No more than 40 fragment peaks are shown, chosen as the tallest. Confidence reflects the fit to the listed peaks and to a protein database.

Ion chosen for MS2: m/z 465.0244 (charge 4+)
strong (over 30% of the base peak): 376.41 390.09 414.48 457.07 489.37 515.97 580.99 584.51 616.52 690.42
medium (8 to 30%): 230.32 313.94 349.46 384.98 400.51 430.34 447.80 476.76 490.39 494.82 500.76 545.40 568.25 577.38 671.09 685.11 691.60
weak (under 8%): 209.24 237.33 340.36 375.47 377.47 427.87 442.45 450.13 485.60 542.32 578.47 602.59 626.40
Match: [TMT6plex]-AEFIHVYAAHLK[TMT6plex]
Est. probability: 99%
Not ruled out: none close
Modifications: a TMT 6/10/11-plex tag on the N-terminus and a TMT 6/10/11-plex tag on K12 | Mass error: -1.6 ppm | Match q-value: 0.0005 | From protein: 40S ribosomal protein S19-1 (PAPYR_9405, A0ABQ8UC38) | Residues: 22-33 | Protein's organism: Paratrimastix pyriformis | Neutral mass: 1856.068 Da | Cleavage: one end was not made by the enzyme | Order taken from the database: A1-E2, V6-Y7
Marked peaks:
y1+: 376.41
y2+: 489.37
y3+: 626.40
y3++: 313.94
y4++: 349.46
y5++: 384.98
y7++: 515.97
y8++: 584.51
y8+++: 390.09
y10+++: 476.76
b2+: 430.34
b3+: 577.38
b4+: 690.42
b5++: 414.48
b7++: 545.40
b8++: 580.99
b9++: 616.52
b10++: 685.11
b10+++: 457.07
b11+++: 494.82
y1+ isotope: 377.47
y2+ isotope: 490.39
b3+ isotope: 578.47
b4+ isotope: 691.60

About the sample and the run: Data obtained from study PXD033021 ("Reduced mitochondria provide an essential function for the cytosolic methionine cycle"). Source organism: Paratrimastix pyriformis. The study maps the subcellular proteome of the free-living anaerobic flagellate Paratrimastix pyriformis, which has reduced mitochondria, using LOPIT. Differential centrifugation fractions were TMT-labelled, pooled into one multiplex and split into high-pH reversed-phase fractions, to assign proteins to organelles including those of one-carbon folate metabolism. Sample details: material: cells; tmt channels: differential centrifugation subcellular fractions (LOPIT). Cleavage enzyme: trypsin. Acquisition: CID on Orbitrap Fusion. Fragment masses are of low resolution, good to about 0.5 m/z.